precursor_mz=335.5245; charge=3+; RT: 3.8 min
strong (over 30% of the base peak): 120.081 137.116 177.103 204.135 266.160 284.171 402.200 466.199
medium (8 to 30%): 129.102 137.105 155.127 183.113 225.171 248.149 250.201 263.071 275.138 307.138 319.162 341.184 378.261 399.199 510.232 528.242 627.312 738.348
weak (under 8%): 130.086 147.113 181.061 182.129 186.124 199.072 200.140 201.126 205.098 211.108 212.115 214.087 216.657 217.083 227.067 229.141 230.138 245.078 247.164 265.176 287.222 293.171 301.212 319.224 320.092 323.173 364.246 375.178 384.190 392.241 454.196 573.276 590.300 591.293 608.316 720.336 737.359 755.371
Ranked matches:
  LK[+8.0142]QVEDEK[+8.0142] (99%)
Mods: a heavy SILAC label on K2 and a heavy SILAC label on K8; Molecular formula: C30[13C]12H73N7[15N]4O16; Precursor mass error: -0.4 ppm; Bonds covered: 6 of 7; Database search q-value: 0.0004; Measured neutral mass: 1003.552 Da; Order not shown by the fragments: L1-K2
Fragment assignments:
- 137.116: y1-18
- 155.127: y1
- 250.201: b2
- 266.160: y2-18
- 284.171: y2
- 364.246: int. K[+8.0142]QV
- 378.261: b3
- 399.199: y3
- 510.232: y4-18
- 528.242: y4
- 627.312: y5
- 737.359: y6-18
- 738.348: y6-17
- 755.371: y6

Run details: Origin (species): Homo sapiens. The enzyme used for digestion was trypsin. Instrument and fragmentation method: Orbitrap Fusion Lumos, HCD.